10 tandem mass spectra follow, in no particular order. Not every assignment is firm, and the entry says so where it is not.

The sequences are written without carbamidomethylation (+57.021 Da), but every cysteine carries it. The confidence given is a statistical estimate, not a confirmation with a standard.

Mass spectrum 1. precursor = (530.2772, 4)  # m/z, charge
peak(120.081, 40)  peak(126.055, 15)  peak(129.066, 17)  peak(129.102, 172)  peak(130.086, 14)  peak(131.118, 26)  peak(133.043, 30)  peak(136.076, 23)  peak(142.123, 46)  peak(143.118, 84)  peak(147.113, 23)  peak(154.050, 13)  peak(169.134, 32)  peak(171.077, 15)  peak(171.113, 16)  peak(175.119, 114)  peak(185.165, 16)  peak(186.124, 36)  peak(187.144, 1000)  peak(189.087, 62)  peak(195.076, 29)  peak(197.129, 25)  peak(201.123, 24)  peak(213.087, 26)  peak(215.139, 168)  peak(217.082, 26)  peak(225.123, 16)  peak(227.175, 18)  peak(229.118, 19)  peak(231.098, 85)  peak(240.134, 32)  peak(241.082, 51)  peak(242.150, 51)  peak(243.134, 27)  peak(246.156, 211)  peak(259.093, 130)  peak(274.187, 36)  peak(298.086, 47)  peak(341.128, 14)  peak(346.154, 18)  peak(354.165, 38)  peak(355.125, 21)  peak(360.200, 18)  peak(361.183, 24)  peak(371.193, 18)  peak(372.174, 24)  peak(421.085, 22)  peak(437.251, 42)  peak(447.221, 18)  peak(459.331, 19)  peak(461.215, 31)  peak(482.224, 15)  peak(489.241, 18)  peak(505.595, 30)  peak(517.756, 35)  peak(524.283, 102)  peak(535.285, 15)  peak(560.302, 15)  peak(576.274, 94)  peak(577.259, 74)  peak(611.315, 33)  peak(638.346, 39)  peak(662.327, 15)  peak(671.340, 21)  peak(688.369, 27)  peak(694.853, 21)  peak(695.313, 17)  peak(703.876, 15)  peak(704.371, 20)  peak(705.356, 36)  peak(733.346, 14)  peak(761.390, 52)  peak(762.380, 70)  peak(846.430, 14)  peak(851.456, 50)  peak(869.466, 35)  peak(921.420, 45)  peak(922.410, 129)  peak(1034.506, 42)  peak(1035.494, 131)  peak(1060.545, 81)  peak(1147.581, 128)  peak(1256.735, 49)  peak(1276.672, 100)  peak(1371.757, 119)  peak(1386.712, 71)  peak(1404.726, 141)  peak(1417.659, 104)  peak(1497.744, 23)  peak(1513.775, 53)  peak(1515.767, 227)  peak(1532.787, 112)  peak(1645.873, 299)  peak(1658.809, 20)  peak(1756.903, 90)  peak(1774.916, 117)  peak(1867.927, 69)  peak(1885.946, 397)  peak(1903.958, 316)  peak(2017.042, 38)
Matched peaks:
y1+	175.119
y2+	246.156
y3+	360.200
y4+	489.241
y5+	576.274
y6+	704.371
y7+	761.390
y8+	921.420
y8++	461.215
y9+	1034.506
y9++	517.756
y10+	1147.581
y11++	638.346
y12+	1404.726
y13+	1532.787
y14+	1645.873
y15+	1774.916
y16+	1903.958
y17+	2017.042
b2+	215.139
y12-H2O+	1386.712
y13-NH3+	1515.767
y15-H2O+	1756.903
y16-H2O+	1885.946
b2-H2O+	197.129
a2+	187.144
int. GK	186.124
int. SE-CO	189.087
int. SE	217.082
int. IE-H2O	225.123
int. IL	227.175
int. EE-CO	231.098
int. EE-H2O	241.082
int. LQ	242.150
int. IE	243.134
int. EE	259.093
int. CGK	346.154
int. IEE-H2O	354.165
int. ELQ	371.193
int. IEE	372.174
immonium C(cam)	133.043
Assignment: TIEELQQ(+0.98)KILCGKSENAR
Match confidence: 0.70
Alternative assignments: TIEELQ(+0.98)QKILCGKSENAR [0.25]
Localization is not certain.

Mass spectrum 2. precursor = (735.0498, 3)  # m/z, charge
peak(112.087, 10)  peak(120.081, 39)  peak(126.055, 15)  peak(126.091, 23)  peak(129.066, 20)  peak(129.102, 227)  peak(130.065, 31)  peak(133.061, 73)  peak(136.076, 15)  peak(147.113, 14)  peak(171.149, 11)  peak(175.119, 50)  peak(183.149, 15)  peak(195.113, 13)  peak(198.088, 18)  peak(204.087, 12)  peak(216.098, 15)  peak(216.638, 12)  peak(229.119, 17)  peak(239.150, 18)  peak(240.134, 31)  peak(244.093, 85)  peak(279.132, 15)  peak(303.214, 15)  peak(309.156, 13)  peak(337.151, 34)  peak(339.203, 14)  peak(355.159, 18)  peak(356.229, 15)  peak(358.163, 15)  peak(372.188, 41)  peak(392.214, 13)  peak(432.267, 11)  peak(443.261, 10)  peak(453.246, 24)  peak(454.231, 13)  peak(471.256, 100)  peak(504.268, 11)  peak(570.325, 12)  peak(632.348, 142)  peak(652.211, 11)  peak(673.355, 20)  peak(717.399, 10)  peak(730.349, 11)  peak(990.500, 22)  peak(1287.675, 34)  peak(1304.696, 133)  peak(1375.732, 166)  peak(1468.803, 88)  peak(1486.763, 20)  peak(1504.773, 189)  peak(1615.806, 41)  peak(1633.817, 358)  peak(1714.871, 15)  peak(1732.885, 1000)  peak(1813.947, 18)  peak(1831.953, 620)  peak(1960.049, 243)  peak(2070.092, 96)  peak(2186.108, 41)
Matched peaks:
y1+	175.119
y3+	432.267
y3++	216.638
y5+	632.348
y8++	504.268
y11+	1304.696
y12+	1375.732
y13+	1504.773
y14+	1633.817
y15+	1732.885
y16+	1831.953
y17+	1960.049
b2+	244.093
b3+	372.188
b4+	471.256
b5+	570.325
y6-NH3+	730.349
y8-NH3+	990.500
y11-NH3+	1287.675
y13-H2O+	1486.763
y14-H2O+	1615.806
y15-H2O+	1714.871
y16-H2O+	1813.947
b3-NH3+	355.159
b4-H2O+	453.246
b4-NH3+	454.231
a2+	216.098
a4+	443.261
int. VE	229.119
int. VEE	358.163
int. PSIFLD	673.355
immonium R-NH3	112.087
immonium F	120.081
Assignment: NQ(+0.98)KVVEEAPSIFLDAETRR
Match confidence: 0.70
Alternative assignments: N(+0.98)QKVVEEAPSIFLDAETRR [0.30]
Localization is not certain.

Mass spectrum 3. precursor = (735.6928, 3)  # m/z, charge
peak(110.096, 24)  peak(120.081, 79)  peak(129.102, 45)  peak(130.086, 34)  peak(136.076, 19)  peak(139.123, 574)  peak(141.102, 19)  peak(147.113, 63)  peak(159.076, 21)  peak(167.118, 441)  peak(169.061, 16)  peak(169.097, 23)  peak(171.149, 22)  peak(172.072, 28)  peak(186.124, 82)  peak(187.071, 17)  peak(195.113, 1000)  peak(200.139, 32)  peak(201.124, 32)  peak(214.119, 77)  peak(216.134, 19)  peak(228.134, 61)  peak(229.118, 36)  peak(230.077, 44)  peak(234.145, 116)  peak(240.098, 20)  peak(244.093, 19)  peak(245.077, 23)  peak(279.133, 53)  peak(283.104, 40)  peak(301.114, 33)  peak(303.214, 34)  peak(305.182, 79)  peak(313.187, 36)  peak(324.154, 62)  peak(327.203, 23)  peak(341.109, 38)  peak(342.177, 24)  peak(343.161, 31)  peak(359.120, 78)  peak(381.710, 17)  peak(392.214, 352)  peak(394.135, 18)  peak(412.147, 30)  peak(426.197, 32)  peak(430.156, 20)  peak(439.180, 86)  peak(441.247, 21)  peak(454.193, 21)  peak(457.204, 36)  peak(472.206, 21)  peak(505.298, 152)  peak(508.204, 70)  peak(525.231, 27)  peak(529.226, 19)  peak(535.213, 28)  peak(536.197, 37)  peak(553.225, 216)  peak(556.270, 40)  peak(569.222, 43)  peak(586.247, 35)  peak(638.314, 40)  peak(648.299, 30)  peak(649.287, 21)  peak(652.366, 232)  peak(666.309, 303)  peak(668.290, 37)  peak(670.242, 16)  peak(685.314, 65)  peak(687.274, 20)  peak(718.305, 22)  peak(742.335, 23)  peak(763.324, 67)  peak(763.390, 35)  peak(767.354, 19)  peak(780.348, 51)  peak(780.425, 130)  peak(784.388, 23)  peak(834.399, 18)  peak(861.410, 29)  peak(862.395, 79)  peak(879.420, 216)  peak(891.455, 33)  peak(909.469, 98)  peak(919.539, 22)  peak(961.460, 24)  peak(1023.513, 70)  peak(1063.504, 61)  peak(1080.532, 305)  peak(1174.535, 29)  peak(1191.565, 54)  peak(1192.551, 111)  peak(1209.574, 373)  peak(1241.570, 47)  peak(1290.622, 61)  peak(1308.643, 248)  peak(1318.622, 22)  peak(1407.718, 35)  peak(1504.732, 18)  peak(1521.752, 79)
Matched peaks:
y1+	147.113
y9+	1080.532
y11+	1308.643
y12+	1407.718
b2+	187.071
b5+	426.197
y1-H2O+	129.102
y1-NH3+	130.086
y9-NH3+	1063.504
y11-H2O+	1290.622
b2-H2O+	169.061
b3-H2O+	240.098
b8-H2O+	780.348
b9-H2O+	879.420
a2+	159.076
immonium F	120.081
Assignment: ADAAPDEKVLDSGFREIEN(+0.98)K
Match confidence: 0.40
Alternative assignments: something unlisted [0.60]

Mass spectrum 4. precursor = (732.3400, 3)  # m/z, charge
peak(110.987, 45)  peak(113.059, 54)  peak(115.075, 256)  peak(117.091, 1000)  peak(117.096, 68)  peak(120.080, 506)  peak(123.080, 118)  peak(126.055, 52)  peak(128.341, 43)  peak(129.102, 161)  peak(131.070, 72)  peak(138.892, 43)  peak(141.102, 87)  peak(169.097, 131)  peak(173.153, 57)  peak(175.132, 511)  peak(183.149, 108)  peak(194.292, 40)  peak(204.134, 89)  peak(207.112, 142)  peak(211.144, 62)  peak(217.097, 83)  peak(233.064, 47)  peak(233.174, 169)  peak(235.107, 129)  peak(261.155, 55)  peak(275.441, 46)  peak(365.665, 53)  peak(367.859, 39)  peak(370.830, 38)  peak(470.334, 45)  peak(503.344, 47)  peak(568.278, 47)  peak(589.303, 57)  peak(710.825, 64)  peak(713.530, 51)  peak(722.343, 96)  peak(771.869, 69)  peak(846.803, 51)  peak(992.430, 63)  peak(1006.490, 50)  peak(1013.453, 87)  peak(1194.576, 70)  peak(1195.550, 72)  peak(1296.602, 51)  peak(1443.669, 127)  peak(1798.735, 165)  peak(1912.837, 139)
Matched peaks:
y2+	204.134
y5+	589.303
y10+	1195.550
y11+	1296.602
y12+	1443.669
y12++	722.343
y13++	771.869
b2+	235.107
y1-H2O+	129.102
b2-H2O+	217.097
a2+	207.112
immonium F	120.080
Assignment: FSESTTVFTGQ(+0.98)CFIDRNGK
Match confidence: 0.50
Alternative assignments: FSESTTVFTGQCFIDRN(+0.98)GK [0.35]; something unlisted [0.15]
Localization is not certain.

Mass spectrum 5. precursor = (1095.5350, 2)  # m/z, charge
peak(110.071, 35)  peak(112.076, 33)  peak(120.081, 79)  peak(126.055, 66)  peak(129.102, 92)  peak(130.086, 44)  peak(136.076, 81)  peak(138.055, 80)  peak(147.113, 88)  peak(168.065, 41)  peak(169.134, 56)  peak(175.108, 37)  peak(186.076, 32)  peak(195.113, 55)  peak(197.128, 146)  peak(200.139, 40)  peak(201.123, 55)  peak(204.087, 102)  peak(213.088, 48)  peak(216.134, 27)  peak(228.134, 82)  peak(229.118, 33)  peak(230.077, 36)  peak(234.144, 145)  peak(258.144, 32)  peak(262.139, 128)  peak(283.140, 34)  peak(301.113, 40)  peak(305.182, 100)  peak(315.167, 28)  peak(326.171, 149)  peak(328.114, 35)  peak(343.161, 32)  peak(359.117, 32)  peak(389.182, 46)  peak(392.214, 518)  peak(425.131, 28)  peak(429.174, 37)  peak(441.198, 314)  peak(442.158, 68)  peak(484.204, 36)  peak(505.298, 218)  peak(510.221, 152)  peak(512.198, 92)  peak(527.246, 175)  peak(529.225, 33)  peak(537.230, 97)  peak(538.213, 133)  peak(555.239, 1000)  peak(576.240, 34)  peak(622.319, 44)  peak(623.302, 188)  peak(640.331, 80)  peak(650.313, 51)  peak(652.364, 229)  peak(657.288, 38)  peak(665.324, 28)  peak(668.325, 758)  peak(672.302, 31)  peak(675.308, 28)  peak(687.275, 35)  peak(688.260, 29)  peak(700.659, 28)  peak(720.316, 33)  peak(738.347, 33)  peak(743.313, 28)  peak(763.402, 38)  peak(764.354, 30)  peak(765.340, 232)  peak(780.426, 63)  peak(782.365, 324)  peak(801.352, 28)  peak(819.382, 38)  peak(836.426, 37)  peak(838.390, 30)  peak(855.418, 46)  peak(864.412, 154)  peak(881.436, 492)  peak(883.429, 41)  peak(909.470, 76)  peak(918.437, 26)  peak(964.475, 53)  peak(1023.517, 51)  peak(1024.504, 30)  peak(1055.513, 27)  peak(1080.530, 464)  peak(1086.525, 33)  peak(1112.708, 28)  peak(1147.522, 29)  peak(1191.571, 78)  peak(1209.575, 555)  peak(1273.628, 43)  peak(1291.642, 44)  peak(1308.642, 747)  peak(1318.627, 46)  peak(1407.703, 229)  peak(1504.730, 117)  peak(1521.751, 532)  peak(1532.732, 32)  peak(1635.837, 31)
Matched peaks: no assignments
Assignment: none found

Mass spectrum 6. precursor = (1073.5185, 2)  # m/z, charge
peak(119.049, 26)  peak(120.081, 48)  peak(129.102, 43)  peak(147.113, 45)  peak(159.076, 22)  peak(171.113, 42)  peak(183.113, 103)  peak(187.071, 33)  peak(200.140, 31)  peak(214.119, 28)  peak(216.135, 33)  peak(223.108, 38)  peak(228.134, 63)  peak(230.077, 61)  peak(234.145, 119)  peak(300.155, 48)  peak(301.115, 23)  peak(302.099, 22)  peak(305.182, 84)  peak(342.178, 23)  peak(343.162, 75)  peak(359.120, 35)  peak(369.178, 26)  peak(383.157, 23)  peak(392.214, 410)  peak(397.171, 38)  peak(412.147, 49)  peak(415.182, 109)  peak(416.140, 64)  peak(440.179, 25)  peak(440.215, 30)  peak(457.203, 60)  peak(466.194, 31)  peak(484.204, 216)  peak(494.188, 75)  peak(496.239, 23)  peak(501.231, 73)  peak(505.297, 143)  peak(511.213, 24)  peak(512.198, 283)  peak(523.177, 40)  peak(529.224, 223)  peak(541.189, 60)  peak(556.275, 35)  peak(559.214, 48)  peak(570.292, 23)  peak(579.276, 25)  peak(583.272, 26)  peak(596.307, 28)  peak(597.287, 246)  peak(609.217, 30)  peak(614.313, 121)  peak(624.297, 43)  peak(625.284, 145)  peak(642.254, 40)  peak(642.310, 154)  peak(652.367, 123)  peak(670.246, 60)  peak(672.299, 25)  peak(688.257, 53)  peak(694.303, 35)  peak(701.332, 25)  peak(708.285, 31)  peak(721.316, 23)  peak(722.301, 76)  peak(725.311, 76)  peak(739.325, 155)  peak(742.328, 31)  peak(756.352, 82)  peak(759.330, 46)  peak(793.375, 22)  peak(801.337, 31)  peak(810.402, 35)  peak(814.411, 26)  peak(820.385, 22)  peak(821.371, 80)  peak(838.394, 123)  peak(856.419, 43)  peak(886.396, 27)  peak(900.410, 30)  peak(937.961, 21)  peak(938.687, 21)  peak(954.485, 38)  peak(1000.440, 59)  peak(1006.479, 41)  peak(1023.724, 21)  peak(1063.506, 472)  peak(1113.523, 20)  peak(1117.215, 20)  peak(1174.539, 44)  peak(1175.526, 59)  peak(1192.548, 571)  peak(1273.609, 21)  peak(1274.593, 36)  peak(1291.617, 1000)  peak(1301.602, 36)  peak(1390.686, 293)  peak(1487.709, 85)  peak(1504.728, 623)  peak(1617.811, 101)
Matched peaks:
y1+	147.113
y2+	234.145
y3+	305.182
y4+	392.214
y5+	505.297
y6+	652.367
y9+	1006.479
y10+	1063.506
y11+	1192.548
y12+	1291.617
y13+	1390.686
y14+	1504.728
y15+	1617.811
b2+	171.113
b3+	300.155
b4+	415.182
b5+	529.224
b6+	642.310
b7+	756.352
b9+	954.485
y1-H2O+	129.102
y2-H2O+	216.135
y11-H2O+	1174.539
y11-NH3+	1175.526
y12-H2O+	1273.609
y12-NH3+	1274.593
y14-NH3+	1487.709
b4-H2O+	397.171
b5-H2O+	511.213
b5-NH3+	512.198
b6-H2O+	624.297
b6-NH3+	625.284
b7-NH3+	739.325
b8-NH3+	838.394
a5+	501.231
a6+	614.313
int. SA	159.076
int. GE	187.071
int. NI-CO	200.140
int. NV	214.119
int. NI	228.134
int. DN	230.077
int. GED	302.099
int. NIN	342.178
int. DNI	343.162
int. EDN	359.120
int. VEGN(-17.03)	383.157
int. GN(-17.03)EQ	412.147
int. GEDN	416.140
int. DNIN	457.203
immonium F	120.081
Assignment: LGEDNINVVEGN(-17.03)EQFISASK
Match confidence: 0.45
Alternative assignments: LGEDNINVVEGNEQ(-17.03)FISASK [0.30]; something unlisted [0.25]
Localization is not certain.

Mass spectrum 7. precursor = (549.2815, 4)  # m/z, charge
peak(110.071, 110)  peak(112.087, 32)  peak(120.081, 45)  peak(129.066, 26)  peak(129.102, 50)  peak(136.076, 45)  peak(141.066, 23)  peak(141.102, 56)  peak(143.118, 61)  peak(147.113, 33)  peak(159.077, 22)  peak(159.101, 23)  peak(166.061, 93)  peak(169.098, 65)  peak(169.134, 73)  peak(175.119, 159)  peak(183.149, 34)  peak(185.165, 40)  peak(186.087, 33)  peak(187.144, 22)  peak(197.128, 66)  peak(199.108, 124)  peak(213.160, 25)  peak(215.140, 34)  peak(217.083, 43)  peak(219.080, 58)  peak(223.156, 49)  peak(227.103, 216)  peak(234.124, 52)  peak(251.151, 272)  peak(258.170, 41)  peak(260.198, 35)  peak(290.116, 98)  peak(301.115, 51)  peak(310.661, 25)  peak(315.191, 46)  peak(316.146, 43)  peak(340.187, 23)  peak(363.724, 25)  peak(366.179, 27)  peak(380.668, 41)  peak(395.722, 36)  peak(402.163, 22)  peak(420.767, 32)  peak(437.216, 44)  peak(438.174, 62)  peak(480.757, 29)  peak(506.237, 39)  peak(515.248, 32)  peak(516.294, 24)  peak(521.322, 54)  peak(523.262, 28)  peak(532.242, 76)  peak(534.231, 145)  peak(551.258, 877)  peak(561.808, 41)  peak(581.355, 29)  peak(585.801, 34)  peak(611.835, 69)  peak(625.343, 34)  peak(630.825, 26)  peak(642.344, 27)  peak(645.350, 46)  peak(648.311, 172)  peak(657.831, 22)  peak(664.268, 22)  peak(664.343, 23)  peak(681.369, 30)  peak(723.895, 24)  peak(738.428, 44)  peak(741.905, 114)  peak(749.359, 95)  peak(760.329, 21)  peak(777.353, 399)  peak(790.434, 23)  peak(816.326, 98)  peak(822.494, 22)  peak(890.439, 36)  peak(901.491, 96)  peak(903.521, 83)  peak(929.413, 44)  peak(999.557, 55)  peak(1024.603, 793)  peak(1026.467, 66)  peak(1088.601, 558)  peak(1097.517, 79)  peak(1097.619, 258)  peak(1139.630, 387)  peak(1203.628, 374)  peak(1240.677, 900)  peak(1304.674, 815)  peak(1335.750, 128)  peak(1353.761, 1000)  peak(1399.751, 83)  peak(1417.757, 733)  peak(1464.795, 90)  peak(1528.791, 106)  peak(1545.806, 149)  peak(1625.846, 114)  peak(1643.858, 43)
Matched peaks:
y1+	175.119
y6+	790.434
y6++	395.722
y7+	903.521
y8++	516.294
y9+	1088.601
y10+	1203.628
y11+	1304.674
y12+	1417.757
y14+	1643.858
b2+	251.151
b3+	366.179
b4+	437.216
b5+	551.258
b6+	648.311
b7+	777.353
b8+	890.439
y5-NH3+	645.350
y6-CH4SO++	363.724
y9-CH4SO+	1024.603
y10-CH4SO+	1139.630
y11-CH4SO+	1240.677
y12-CH4SO+	1353.761
y12-H2O+	1399.751
y13-H2O+	1528.791
y14-H2O+	1625.846
b5-NH3+	534.231
b6-NH3++	316.146
b7-NH3+	760.329
b7-NH3++	380.668
a2+	223.156
a5+	523.262
a7+	749.359
int. AN	186.087
int. LT-CO	187.144
int. LT-H2O	197.128
int. PE-CO	199.108
int. LT	215.140
int. TD	217.083
int. AM(+15.99)	219.080
int. PE	227.103
int. N(+0.98)AN	301.115
int. PEL	340.187
int. TDGQ	402.163
int. HN(+0.98)AN	438.174
immonium H	110.071
immonium R-NH3	112.087
Assignment: IHN(+0.98)ANPELTDGQIQAM(+15.99)LRR
Match confidence: 0.98
Alternative assignments: n/a

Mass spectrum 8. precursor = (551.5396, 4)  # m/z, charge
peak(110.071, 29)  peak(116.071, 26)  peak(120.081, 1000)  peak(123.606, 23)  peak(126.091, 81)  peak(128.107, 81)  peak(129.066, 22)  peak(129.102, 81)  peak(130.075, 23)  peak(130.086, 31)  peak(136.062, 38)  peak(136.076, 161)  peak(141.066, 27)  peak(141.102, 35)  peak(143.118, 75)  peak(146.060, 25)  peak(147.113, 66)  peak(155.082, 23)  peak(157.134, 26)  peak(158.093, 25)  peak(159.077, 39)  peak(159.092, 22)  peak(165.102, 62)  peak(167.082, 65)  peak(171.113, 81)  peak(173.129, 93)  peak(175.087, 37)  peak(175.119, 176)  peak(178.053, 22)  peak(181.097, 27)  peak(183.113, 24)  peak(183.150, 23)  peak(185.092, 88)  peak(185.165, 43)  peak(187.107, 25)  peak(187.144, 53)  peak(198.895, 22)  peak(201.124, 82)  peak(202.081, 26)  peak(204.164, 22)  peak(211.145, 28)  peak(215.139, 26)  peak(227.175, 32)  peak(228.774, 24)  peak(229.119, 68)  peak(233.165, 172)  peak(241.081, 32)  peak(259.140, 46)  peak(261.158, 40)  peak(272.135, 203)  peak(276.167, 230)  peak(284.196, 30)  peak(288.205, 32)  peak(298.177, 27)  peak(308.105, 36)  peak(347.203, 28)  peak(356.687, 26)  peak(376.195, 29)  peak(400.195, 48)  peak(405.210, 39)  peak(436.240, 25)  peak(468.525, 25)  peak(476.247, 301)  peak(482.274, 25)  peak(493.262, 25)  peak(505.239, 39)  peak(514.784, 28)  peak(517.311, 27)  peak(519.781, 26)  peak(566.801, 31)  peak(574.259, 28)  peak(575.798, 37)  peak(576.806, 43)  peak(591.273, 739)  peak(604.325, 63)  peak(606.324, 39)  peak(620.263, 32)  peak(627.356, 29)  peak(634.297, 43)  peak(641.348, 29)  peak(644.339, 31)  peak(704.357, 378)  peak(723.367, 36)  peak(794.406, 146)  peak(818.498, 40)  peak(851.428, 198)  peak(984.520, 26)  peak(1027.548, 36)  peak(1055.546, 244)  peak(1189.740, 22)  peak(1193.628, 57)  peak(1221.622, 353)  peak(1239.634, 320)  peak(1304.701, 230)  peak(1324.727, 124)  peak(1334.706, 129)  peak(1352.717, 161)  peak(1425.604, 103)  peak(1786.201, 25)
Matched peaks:
y1+	175.119
y2+	276.167
y3+	405.210
y4+	476.247
y5+	591.273
y6+	704.357
y7+	851.428
b2+	272.135
b3+	400.195
b5+	627.356
b8+	984.520
b9+	1055.546
b10++	576.806
b11+	1239.634
b12+	1352.717
y1-NH3+	158.093
y2-NH3+	259.140
y2-NH3++	130.075
b11-H2O+	1221.622
b12-H2O+	1334.706
a9+	1027.548
a12+	1324.727
int. PS-H2O	167.082
int. SI-CO	173.129
int. SI-H2O	183.113
int. PS	185.092
int. SI	201.124
int. VE	229.119
int. IF-CO	233.165
int. IF	261.158
int. PSI	298.177
immonium F	120.081
Assignment: RN(+0.98)QKVVEEAPSIFLDAETR
Match confidence: 0.85
Alternative assignments: something unlisted [0.15]

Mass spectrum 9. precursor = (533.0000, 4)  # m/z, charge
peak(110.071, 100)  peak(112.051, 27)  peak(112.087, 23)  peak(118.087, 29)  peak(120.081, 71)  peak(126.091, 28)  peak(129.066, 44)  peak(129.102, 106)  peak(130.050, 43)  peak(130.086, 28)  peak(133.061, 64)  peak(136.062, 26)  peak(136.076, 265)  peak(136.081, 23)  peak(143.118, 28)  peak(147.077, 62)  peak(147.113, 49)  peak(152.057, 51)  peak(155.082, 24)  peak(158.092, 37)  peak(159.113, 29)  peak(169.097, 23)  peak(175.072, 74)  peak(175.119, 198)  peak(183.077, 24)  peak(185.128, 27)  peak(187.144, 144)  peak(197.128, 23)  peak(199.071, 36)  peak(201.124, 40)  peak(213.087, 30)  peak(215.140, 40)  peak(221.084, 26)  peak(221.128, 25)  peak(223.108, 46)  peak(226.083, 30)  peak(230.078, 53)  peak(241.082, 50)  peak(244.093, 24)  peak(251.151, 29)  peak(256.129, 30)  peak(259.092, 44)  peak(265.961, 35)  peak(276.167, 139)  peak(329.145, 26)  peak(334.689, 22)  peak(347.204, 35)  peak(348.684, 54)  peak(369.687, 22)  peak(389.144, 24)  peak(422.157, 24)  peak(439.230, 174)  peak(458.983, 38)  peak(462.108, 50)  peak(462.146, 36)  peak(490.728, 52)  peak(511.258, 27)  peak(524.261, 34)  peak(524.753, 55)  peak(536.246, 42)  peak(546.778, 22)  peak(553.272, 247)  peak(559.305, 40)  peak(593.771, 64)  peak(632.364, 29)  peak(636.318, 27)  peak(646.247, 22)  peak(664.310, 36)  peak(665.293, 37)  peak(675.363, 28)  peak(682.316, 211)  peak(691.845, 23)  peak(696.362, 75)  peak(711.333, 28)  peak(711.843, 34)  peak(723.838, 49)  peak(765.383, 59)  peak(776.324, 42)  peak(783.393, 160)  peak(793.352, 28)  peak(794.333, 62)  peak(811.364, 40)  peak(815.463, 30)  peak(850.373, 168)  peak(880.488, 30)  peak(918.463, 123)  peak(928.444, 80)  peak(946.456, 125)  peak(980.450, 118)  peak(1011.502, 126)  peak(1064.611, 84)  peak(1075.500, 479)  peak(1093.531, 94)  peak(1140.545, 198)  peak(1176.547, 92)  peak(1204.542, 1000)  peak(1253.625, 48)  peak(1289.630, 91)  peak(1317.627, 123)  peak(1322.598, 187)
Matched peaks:
y1+	175.119
y2+	276.167
y3+	439.230
y4+	553.272
y5+	682.316
y6+	811.364
b5+	559.305
b6+	696.362
b6++	348.684
b7+	783.393
b8+	946.456
b9+	1075.500
b10+	1204.542
b11+	1317.627
b12++	723.838
y1-NH3+	158.092
y4-NH3+	536.246
y5-H2O+	664.310
y5-NH3+	665.293
y6-H2O+	793.352
y6-NH3+	794.333
b6-CH4SO+	632.364
b7-H2O+	765.383
b8-H2O+	928.444
b9-CH4SO+	1011.502
b10-CH4SO+	1140.545
b10-H2O++	593.771
b11-CH4SO+	1253.625
a8+	918.463
a10+	1176.547
a11+	1289.630
int. EN-H2O	226.083
int. EE-H2O	241.082
int. EN	244.093
int. EE	259.092
int. YEE	422.157
immonium H	110.071
immonium R-NH3	112.087
immonium Y	136.076
Assignment: GM(+15.99)RVVHSYEELEENYTR picked at isotope +1
Match confidence: 0.99
Alternative assignments: n/a

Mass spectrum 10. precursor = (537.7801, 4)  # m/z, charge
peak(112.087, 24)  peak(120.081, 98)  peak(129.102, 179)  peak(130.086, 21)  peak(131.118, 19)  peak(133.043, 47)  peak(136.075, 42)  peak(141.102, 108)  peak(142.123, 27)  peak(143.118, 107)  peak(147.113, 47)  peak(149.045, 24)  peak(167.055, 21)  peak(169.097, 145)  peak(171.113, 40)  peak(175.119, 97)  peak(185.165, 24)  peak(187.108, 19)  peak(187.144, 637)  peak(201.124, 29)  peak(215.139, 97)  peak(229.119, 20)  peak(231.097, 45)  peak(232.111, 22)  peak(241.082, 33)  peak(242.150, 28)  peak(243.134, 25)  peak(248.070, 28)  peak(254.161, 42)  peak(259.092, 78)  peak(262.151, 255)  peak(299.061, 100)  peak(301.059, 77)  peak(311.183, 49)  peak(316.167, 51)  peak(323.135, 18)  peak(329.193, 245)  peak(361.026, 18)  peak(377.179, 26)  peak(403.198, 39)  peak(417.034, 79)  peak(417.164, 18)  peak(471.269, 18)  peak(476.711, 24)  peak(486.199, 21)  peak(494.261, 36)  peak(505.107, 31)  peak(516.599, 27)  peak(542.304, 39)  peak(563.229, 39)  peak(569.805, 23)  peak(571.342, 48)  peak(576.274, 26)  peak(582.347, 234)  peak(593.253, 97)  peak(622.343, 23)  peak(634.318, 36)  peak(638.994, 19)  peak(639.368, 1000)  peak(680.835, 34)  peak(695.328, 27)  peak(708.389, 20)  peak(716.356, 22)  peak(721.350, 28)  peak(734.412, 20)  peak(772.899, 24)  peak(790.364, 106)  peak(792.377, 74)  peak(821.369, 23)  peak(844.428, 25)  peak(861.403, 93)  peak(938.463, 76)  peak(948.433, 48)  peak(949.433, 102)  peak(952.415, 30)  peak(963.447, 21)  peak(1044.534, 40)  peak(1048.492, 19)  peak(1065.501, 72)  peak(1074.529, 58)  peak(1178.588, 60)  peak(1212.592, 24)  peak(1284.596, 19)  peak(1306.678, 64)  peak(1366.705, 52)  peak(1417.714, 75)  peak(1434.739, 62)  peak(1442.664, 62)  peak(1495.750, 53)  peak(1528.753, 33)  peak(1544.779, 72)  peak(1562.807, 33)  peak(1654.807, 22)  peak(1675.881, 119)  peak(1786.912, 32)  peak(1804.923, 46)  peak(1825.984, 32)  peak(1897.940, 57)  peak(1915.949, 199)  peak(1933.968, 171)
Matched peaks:
y1+	175.119
y8+	952.415
y8++	476.711
y9+	1065.501
y10+	1178.588
y11+	1306.678
y12+	1434.739
y13+	1562.807
y14+	1675.881
y15+	1804.923
y16+	1933.968
b2+	215.139
b9++	542.304
y12-NH3+	1417.714
y13-H2O+	1544.779
y13-H2O++	772.899
y15-H2O+	1786.912
y16-H2O+	1915.949
a2+	187.144
immonium R-NH3	112.087
immonium C(cam)	133.043
Assignment: TIEELQQKILCSKSEN(+0.98)AR
Match confidence: 0.30
Alternative assignments: something unlisted [0.70]

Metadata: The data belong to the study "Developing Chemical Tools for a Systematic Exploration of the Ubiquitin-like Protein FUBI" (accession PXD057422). Species of origin: Homo sapiens. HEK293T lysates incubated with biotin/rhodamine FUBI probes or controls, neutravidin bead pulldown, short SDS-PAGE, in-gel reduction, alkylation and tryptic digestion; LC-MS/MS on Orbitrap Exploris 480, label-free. For digestion, trypsin was used. Instrument of acquisition: Orbitrap Exploris 480. These are deconvoluted peaks, so an ion of higher charge, the precursor included, can appear at its 1+ m/z.